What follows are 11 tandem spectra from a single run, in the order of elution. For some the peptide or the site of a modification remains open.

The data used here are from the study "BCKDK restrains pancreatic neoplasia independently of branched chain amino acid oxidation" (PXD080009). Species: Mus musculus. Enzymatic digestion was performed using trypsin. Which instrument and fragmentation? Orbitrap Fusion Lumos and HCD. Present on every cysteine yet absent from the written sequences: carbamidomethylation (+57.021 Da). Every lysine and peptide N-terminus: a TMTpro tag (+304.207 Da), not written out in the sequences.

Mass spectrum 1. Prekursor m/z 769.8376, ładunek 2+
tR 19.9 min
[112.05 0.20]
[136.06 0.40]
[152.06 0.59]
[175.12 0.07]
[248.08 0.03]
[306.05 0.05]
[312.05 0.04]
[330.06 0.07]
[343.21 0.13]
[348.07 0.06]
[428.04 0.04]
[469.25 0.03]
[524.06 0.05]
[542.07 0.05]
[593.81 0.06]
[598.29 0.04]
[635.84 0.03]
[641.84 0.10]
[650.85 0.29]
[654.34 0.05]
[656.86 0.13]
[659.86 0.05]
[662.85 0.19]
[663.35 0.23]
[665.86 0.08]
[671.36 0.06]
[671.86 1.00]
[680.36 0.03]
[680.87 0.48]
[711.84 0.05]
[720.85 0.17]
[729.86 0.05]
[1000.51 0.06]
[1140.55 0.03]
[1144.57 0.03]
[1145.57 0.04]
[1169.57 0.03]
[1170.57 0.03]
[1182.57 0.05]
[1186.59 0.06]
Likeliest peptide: GAS[Phospho]SREGS[Phospho]PAR, probability 45%; else GASS[Phospho]REGS[Phospho]PAR, probability 40%
Same sequence; the site is what is uncertain.
Interpreted peaks (first sequence): 720.85 (p-H3PO4++) | 343.21 (y3) | 175.12 (y1) | 598.29 (y6-H3PO4) | 469.25 (y5-H3PO4)

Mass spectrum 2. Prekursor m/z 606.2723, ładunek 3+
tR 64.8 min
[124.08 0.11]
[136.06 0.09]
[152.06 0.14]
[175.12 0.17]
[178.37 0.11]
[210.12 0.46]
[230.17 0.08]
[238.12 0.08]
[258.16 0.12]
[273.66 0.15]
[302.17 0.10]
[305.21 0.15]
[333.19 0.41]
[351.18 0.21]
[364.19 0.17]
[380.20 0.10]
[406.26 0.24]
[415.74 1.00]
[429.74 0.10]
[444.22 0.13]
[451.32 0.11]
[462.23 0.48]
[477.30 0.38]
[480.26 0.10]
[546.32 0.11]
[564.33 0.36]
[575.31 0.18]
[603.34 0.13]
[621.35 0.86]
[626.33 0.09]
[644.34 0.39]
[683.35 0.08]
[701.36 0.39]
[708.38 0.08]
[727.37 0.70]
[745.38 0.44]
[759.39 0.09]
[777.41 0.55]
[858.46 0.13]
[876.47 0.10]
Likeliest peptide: TASGSS[Phospho]VTS[Phospho]LEGTR, probability 90%; else TASGS[Phospho]SVTS[Phospho]LEGTR, probability 5%
Same sequence; the site is what is uncertain.
Theoretical neutral mass: 1815.7977 Da; Share of listed intensity explained: 54%; Order not shown by the fragments: S6-S9, G12-T13
Interpreted peaks (first sequence): 621.35 (b4) | 777.41 (b6-H3PO4) | 462.23 (y4) | 745.38 (y7-H3PO4) | 333.19 (y3) | 644.34 (y6-H3PO4) | 477.30 (b2) | 564.33 (b3) | 406.26 (b1) | 575.31 (y5) | 175.12 (y1) | 305.21 (cleaved tag) | 603.34 (b4-H2O) | 444.22 (y4-H2O) | 258.16 (y2-H2O) | 546.32 (b3-H2O) | 876.47 (b7-H3PO4) | 708.38 (b5)

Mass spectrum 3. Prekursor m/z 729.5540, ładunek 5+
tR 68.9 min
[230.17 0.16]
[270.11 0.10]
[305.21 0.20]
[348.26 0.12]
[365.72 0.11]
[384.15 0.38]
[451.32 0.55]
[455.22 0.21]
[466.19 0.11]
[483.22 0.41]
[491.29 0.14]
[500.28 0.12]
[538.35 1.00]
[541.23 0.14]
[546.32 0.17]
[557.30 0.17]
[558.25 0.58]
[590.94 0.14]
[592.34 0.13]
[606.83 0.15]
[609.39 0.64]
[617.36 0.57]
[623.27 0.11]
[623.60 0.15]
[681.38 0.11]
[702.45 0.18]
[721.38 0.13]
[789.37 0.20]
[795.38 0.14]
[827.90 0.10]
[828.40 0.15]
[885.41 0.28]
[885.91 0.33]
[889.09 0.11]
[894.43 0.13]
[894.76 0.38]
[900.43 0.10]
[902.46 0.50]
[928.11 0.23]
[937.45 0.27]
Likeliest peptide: WTEGGGHS[Phospho]REGVDDQESLRPSNQQASK, probability 85%
Theoretical neutral mass: 3642.7309 Da; Share of listed intensity explained: 40%; Order not shown by the fragments: G4-D14, Q15-Q24
Interpreted peaks: 538.35 (y2) | 609.39 (y3) | 451.32 (y1) | 885.91 (b14-H3PO4++ iso1) | 885.41 (b14-H3PO4++) | 305.21 (cleaved tag) | 828.40 (b13-H3PO4++ iso1) | 623.60 (b14+++ iso1) | 491.29 (b1) | 592.34 (b2) | 721.38 (b3) | 623.27 (b14+++) | 827.90 (b13-H3PO4++)

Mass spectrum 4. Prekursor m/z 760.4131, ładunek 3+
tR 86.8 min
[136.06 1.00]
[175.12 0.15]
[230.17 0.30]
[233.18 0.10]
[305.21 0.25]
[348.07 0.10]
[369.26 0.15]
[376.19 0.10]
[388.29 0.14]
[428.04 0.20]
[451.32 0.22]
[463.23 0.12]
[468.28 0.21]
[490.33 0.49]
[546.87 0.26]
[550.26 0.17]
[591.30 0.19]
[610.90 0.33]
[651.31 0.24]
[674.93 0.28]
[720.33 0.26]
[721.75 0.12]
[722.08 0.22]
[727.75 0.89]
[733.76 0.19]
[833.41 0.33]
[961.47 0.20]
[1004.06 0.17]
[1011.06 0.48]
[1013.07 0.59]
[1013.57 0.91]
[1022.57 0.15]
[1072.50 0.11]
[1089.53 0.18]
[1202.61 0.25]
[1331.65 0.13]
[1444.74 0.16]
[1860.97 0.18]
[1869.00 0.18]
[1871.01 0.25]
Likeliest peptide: KLELQQLS[Phospho]TSSSGGR, probability 98%
Theoretical neutral mass: 2278.2179 Da; Share of listed intensity explained: 45%; Order not shown by the fragments: L2-E3, L7-S8, S12-G14
Interpreted peaks: 727.75 (p-H3PO4+++) | 490.33 (b3++) | 833.41 (y9-H3PO4) | 610.90 (b5++) | 674.93 (b6++) | 720.33 (y8-H3PO4) | 546.87 (b4++) | 305.21 (cleaved tag) | 1202.61 (y12-H3PO4) | 651.31 (y7) | 961.47 (y10-H3PO4) | 1089.53 (y11-H3PO4) | 550.26 (y6) | 1444.74 (y14-H3PO4) | 369.26 (b1++) | 175.12 (y1) | 1331.65 (y13-H3PO4) | 463.23 (y5) | 376.19 (y4)

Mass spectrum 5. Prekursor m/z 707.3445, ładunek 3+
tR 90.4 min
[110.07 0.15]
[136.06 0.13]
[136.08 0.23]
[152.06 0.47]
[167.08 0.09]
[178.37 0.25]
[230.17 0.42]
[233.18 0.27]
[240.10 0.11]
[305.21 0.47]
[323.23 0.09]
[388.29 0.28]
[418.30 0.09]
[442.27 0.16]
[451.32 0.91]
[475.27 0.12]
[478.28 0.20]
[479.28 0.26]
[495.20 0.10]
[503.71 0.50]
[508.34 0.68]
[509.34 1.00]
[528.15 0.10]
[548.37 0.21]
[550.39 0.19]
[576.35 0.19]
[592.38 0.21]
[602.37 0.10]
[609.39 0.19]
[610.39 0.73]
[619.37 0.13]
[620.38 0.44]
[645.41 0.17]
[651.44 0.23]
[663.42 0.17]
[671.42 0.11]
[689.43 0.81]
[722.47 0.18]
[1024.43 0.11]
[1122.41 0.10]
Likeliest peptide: SSS[Phospho]SCNDLYATVK, probability 55%; else SSSS[Phospho]CNDLYATVK, probability 40%
Same sequence; the site is what is uncertain.
Interpreted peaks (first sequence): 451.32 (y1) | 305.21 (cleaved tag) | 479.28 (b2) | 136.08 (Imm-Y) | 651.44 (y3) | 550.39 (y2) | 722.47 (y4) | 1024.43 (b7-H3PO4) | 1122.41 (b7)

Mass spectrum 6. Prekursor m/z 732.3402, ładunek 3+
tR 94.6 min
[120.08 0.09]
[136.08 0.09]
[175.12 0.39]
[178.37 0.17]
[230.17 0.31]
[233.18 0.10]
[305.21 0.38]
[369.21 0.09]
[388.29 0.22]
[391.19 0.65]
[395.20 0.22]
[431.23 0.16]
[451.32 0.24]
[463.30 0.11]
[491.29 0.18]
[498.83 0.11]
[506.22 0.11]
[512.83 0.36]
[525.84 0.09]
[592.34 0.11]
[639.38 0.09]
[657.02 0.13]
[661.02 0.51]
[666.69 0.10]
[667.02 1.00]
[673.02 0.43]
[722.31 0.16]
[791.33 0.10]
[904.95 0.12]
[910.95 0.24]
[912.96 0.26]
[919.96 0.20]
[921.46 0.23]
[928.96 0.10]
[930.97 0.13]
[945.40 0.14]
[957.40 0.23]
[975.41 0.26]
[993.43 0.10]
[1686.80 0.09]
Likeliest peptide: WTKPSS[Phospho]FS[Phospho]DSER, probability 70%; else WTKPS[Phospho]SFS[Phospho]DSER, probability 25%
Same sequence; the site is what is uncertain.
Interpreted peaks (first sequence): 391.19 (y3) | 175.12 (y1) | 305.21 (cleaved tag) | 512.83 (b3++) | 491.29 (b1) | 722.31 (y6-H3PO4) | 592.34 (b2) | 463.30 (a1) | 506.22 (y4) | 120.08 (Imm-F) | 639.38 (b6-H3PO4++)

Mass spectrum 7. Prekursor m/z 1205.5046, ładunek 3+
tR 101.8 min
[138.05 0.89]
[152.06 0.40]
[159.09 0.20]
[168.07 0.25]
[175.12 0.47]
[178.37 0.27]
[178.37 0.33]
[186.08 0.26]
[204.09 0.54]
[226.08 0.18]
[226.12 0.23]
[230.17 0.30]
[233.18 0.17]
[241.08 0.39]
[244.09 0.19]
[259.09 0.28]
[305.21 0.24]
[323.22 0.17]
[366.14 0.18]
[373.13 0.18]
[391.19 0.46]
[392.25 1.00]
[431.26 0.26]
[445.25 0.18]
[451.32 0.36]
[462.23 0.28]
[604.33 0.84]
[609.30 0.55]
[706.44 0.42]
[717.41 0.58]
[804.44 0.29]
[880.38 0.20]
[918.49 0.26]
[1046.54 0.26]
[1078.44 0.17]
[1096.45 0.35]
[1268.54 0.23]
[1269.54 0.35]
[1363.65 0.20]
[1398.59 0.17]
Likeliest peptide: SPDLSNQNSDQANEEWETASES[Phospho]SDFASER, probability 50%; else SPDLSNQNSDQANEEWETASESS[Phospho]DFASER, probability 35%
Same sequence; the site is what is uncertain.
Interpreted peaks (first sequence): 392.25 (b1) | 604.33 (b3) | 717.41 (b4) | 609.30 (y5) | 175.12 (y1) | 391.19 (y3) | 241.08 (EE-H2O internal) | 1269.54 (y12-H3PO4 iso1) | 1096.45 (y10-H3PO4) | 804.44 (b5) | 259.09 (EE internal) | 462.23 (y4) | 918.49 (b6) | 1046.54 (b7) | 305.21 (cleaved tag) | 1268.54 (y12-H3PO4) | 159.09 (Imm-W) | 880.38 (y8-H3PO4) | 244.09 (DQ internal) | 373.13 (NEE internal)

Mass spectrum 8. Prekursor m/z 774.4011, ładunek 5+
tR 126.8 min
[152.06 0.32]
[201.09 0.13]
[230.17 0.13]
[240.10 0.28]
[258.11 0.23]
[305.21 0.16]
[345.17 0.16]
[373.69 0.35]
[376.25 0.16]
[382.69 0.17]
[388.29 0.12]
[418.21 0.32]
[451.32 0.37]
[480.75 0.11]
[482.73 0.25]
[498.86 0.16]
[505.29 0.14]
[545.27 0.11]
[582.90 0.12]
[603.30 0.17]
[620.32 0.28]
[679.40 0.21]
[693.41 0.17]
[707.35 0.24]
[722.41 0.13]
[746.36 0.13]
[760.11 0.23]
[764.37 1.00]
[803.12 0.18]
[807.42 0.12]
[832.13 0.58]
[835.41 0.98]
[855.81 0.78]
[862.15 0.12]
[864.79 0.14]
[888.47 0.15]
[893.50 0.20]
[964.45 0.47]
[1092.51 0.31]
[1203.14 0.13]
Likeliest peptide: AEDSGAEQLASEIEPSREESWVS[Phospho]IKK, probability 85%
Theoretical neutral mass: 3866.9761 Da; Share of listed intensity explained: 53%; Order not shown by the fragments: S11-S23, I24-K25
Interpreted peaks: 764.37 (b5) | 835.41 (b6) | 964.45 (b7) | 451.32 (y1) | 1092.51 (b8) | 620.32 (b3) | 240.10 (EQ-H2O internal) | 707.35 (b4) | 258.11 (EQ internal) | 305.21 (cleaved tag) | 376.25 (b1) | 498.86 (y3++) | 888.47 (y17+++) | 864.79 (y16+++) | 505.29 (b2) | 746.36 (b5-H2O) | 201.09 (AE internal) | 807.42 (a6) | 582.90 (y5-H3PO4++)

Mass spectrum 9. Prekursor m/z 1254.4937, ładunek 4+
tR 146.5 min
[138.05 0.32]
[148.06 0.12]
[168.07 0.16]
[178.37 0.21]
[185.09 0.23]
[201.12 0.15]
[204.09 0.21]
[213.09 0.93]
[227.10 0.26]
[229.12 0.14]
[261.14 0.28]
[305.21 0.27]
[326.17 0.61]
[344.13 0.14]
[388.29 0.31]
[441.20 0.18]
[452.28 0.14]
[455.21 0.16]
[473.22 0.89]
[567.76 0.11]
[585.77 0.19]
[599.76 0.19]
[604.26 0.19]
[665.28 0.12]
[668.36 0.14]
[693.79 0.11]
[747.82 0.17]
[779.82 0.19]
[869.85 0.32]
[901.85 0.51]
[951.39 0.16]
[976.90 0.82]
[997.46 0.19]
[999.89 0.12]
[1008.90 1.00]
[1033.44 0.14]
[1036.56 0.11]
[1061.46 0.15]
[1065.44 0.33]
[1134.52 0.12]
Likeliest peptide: FSEM[Oxidation]MDHMGGDEDVDLPEVDGADDDS[Phospho]QDS[Phospho]DDEKMPDLE, probability 55%; else FSEMM[Oxidation]DHMGGDEDVDLPEVDGADDDS[Phospho]QDS[Phospho]DDEKMPDLE, probability 35%
Same sequence; the site is what is uncertain.
Interpreted peaks (first sequence): 1008.90 (b15++) | 213.09 (PD internal) | 473.22 (y4) | 326.17 (DLP internal) | 901.85 (b13++) | 1065.44 (b16++) | 261.14 (y2) | 305.21 (cleaved tag) | 227.10 (PE internal) | 185.09 (PD-CO internal) | 599.76 (b7++) | 604.26 (y5) | 779.82 (b11++) | 997.46 (b6-CH4SO) | 441.20 (PEVD internal) | 951.39 (b14++) | 455.21 (y4-H2O) | 201.12 (DL-CO internal) | 1061.46 (b6) | 668.36 (b3) | 344.13 (MPD internal) | 229.12 (DL internal) | 452.28 (b1) | 1134.52 (b7-CH4SO) | 999.89 (b15-H2O++) | 665.28 (b8++) | 148.06 (y1) | 1036.56 (y6) | 693.79 (b9++)

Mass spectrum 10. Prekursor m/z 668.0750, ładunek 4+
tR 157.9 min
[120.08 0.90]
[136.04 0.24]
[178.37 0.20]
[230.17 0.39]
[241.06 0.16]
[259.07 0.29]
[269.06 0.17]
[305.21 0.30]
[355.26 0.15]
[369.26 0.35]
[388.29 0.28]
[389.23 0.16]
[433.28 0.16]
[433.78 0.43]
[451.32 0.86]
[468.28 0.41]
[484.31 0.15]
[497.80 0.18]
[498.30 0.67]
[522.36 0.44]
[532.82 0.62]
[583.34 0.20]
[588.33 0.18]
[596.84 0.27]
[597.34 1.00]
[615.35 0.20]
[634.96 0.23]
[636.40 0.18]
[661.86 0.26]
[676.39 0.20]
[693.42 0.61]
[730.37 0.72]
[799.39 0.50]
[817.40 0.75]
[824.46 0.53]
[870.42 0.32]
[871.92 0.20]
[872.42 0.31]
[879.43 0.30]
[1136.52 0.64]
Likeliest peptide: YFDSFGDLSS[Phospho]ASAIMGNAK, probability 45%; else YFDSFGDLSSAS[Phospho]AIMGNAK, probability 30%; else YFDSFGDLS[Phospho]SASAIMGNAK, probability 25%
Same sequence; the site is what is uncertain.
Interpreted peaks (first sequence): 597.34 (b2-H2O) | 120.08 (Imm-F) | 451.32 (y1) | 817.40 (b4) | 730.37 (b3) | 1136.52 (b7) | 693.42 (y4) | 824.46 (y5) | 799.39 (b4-H2O) | 522.36 (y2) | 468.28 (b1) | 305.21 (cleaved tag) | 661.86 (y11-H3PO4++) | 615.35 (b2) | 676.39 (y4-NH3) | 636.40 (y3)

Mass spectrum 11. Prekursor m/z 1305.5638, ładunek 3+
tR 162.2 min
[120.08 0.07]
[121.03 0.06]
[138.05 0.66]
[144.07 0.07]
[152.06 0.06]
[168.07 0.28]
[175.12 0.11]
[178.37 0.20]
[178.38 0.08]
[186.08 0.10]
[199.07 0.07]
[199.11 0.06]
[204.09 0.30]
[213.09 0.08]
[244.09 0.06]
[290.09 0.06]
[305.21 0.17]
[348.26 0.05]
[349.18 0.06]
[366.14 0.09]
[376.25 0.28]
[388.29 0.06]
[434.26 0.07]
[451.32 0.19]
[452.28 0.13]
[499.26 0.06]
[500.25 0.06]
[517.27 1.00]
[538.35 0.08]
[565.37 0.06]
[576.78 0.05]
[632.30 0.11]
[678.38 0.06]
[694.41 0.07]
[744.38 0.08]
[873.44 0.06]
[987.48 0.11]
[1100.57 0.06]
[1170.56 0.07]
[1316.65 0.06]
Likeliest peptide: APSS[Phospho]DLDT[Phospho]DAEGDDFELLDQSELNQLDPASSR, probability 35%; else APS[Phospho]SDLDT[Phospho]DAEGDDFELLDQSELNQLDPASSR, probability 25%; else APSS[Phospho]DLDTDAEGDDFELLDQS[Phospho]ELNQLDPASSR, probability 15%; else APS[Phospho]SDLDTDAEGDDFELLDQS[Phospho]ELNQLDPASSR, probability 10%
Same sequence; the site is what is uncertain.
Interpreted peaks (first sequence): 517.27 (y5) | 376.25 (b1) | 305.21 (cleaved tag) | 175.12 (y1) | 987.48 (y9) | 632.30 (y6) | 213.09 (DP internal) | 744.38 (b5-H3PO4) | 120.08 (Imm-F) | 873.44 (y8) | 244.09 (DQ internal) | 349.18 (y3) | 1100.57 (y10) | 1316.65 (y12) | 500.25 (y5-NH3) | 499.26 (y5-H2O) | 348.26 (a1)